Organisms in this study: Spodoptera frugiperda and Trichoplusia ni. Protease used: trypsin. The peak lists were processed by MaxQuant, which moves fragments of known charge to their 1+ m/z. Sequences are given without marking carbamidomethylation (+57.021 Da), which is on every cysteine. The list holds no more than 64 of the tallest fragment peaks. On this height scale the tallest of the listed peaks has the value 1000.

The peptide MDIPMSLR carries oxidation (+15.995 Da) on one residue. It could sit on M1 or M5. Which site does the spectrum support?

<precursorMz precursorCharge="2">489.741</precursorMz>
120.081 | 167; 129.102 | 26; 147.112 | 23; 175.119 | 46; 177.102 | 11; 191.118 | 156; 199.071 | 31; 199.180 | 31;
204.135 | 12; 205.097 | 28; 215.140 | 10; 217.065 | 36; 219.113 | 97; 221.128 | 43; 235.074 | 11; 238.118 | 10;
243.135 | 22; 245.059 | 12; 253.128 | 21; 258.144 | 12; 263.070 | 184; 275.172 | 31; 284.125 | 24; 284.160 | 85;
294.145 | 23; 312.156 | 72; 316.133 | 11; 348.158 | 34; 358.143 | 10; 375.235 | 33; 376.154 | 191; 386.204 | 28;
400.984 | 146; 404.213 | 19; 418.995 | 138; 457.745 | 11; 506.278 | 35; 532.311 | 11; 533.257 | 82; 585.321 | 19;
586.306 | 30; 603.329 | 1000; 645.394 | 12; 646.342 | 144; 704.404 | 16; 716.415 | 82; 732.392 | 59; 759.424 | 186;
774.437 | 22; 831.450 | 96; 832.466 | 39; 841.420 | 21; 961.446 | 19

M1 carries the modification: M[Oxidation]DIPMSLR. Putting the modification on M1 matches b2+ at 263.070, b3+ at 376.154 and y5+ at 603.329; putting it on M5 does not.

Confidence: 99%
Peak assignments: [(175.12, "y1+"), (375.24, "y3+"), (506.28, "y4+"), (603.33, "y5+"), (716.42, "y6+"), (263.07, "b2+"), (376.15, "b3+"), (585.32, "y5-H2O+"), (586.31, "y5-NH3+"), (199.07, "b2-CH4SO+"), (245.06, "b2-H2O+"), (312.16, "b3-CH4SO+"), (358.14, "b3-H2O+"), (235.07, "a2+"), (348.16, "a3+"), (457.75, "parent-CH4SO++"), (316.13, "PMS internal")]